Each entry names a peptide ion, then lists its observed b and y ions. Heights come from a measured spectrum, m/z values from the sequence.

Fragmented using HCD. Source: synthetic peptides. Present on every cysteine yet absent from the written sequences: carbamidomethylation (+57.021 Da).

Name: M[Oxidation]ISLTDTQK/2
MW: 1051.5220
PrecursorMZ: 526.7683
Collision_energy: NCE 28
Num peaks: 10
147.11 5 y1
261.13 26 b2
275.17 4 y2
348.16 8 b3
376.22 10 y3
491.25 8 y4
592.29 21 y5
705.38 15 y6
792.41 100 y7
905.49 7 y8

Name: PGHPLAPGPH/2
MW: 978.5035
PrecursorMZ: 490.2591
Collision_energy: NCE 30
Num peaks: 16
155.08 10 b2
156.08 12 y1
253.13 15 y2
292.14 69 b3
310.15 8 y3
344.69 15 y7^2
389.19 8 b4
407.20 100 y4
413.22 35 y8^2
441.73 15 y9^2
478.24 19 y5
573.31 22 b6
591.32 25 y6
688.38 98 y7
727.39 21 b8
824.44 7 b9

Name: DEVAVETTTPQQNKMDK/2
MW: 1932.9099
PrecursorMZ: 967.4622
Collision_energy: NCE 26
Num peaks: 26
147.11 5 y1
245.08 26 b2
262.14 11 y2
344.15 42 b3
393.18 14 y3
415.18 80 b4
514.25 40 b5
521.28 9 y4
635.32 11 y5
643.29 21 b6
646.32 4 y11^2
710.84 23 y12^2
744.34 17 b7
760.37 34 y13^2
763.38 4 y6
795.89 51 y14^2
845.43 35 y15^2
909.95 24 y16^2
946.44 7 b9
988.49 100 y8
1089.54 37 y9
1190.58 33 y10
1291.63 49 y11
1420.67 60 y12
1519.74 14 y13
1590.78 7 y14

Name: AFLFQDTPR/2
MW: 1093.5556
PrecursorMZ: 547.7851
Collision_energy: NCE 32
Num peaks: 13
175.12 4 y1
219.11 98 b2
272.17 15 y2
308.66 4 y5^2
332.20 26 b3
373.22 29 y3
382.19 9 y6^2
438.73 3 y7^2
479.27 1 b4
488.25 30 y4
616.30 69 y5
763.37 100 y6
876.46 56 y7

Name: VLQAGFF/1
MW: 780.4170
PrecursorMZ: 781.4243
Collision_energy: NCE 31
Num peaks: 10
166.09 8 y1
213.16 42 b2
313.15 16 y2
341.22 100 b3
412.26 19 b4
441.21 7 y4
469.28 15 b5
569.27 9 y5
616.35 7 b6
682.36 2 y6